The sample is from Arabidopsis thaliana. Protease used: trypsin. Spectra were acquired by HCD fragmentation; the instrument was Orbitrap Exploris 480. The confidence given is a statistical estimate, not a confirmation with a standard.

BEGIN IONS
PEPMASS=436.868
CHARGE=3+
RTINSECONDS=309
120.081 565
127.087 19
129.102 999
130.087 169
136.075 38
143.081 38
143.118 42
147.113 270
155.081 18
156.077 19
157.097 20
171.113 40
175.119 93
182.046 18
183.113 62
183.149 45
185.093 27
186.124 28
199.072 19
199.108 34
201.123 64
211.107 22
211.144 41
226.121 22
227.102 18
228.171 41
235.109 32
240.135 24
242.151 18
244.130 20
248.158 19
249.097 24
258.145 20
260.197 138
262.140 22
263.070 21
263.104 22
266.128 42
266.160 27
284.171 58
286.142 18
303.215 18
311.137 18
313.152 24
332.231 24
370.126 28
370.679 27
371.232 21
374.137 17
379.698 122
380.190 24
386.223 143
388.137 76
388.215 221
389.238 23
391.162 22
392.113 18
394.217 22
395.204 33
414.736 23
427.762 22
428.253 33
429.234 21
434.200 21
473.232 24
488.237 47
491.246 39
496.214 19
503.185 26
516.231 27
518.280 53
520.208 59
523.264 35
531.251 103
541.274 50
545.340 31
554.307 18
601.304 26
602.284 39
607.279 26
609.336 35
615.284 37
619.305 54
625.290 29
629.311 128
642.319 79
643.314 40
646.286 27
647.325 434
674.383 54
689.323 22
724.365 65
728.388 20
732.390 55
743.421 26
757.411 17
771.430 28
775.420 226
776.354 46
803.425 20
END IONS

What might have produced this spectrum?
* KDM[+15.9949]EFTEQHK (high, 99%)

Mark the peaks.
129.102: y1-H2O
120.081: imm F
147.113: y1
130.087: y1-NH3
642.319: y5
520.208: b4
284.171: y2
541.274: y4
523.264: y4-H2O
395.204: y6^2
625.290: y5-NH3
266.160: y2-H2O
503.185: b4-NH3
313.152: y5-NH3^2
394.217: y3-H2O
391.162: b3
226.121: b2-H2O
244.130: b2
496.214: TEQH internal
227.102: b2-NH3
392.113: DM[+15.9949]E internal
374.137: b3-NH3
Looks chimeric with: KVEEELK (2+, m/z 437.75): b2 228.171, y2 260.197, y3 389.238, y4 518.280, y5 647.325, b6 728.388